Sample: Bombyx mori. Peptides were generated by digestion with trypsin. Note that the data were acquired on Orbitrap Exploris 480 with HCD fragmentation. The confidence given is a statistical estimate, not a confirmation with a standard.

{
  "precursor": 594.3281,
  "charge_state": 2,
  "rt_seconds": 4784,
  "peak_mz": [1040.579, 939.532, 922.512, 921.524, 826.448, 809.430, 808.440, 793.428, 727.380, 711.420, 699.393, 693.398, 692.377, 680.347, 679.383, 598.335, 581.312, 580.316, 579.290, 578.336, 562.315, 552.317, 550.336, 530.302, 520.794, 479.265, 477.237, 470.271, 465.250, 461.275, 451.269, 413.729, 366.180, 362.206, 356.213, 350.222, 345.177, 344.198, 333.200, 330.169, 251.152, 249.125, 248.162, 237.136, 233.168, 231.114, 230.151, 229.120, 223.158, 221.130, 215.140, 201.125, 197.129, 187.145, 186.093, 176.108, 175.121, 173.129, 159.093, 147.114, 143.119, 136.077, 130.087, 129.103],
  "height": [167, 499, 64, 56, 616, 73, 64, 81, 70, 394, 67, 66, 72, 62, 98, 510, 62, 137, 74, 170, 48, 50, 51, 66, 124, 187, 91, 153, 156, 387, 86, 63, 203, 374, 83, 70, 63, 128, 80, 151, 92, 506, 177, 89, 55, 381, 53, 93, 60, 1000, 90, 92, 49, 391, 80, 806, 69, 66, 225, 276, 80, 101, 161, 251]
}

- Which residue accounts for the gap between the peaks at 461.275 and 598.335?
  Observed 137.060, residue mass 137.059, matched to histidine (H).

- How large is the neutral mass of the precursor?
  1186.642 Da, obtained as 2 × (m/z − 1.00728).

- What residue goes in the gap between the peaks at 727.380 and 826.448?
  The gap equals 99.068 and corresponds to valine (V), which has a residue mass of 99.068.

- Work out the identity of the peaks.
  * 147.114 = y1
* 248.162 = y2
* 461.275 = y4
* 598.335 = y5
* 711.420 = y6
* 356.213 = y6++
* 939.532 = y8
* 470.271 = y8++
* 1040.579 = y9
* 520.794 = y9++
* 249.125 = b2
* 362.206 = b3
* 477.237 = b4
* 727.380 = b6
* 826.448 = b7
* 413.729 = b7++
* 129.103 = y1-H2O
* 130.087 = y1-NH3
* 230.151 = y2-H2O
* 345.177 = y3-NH3
* 581.312 = y5-NH3
* 921.524 = y8-H2O
* 922.512 = y8-NH3
* 231.114 = b2-H2O
* 344.198 = b3-H2O
* 808.440 = b7-H2O
* 221.130 = a2
* 187.145 = internal TL-CO
* 197.129 = internal TL-H2O
* 201.125 = internal LD-CO
* 215.140 = internal TL
* 223.158 = internal LH-CO
* 229.120 = internal LD
* 237.136 = internal HV
* 251.152 = internal LH
* 330.169 = internal TLD
* 350.222 = internal LHV
* 366.180 = internal DLH
* 465.250 = internal DLHV
* 479.265 = internal LDLH

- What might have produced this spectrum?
  1. FTLDLHVNTK, near certain, 99%

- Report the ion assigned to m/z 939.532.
  Peak m/z 939.532 -> y8: the last 8 residues (LDLHVNTK), charge 1+.

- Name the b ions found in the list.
  b2, b3, b4, b6 and b7.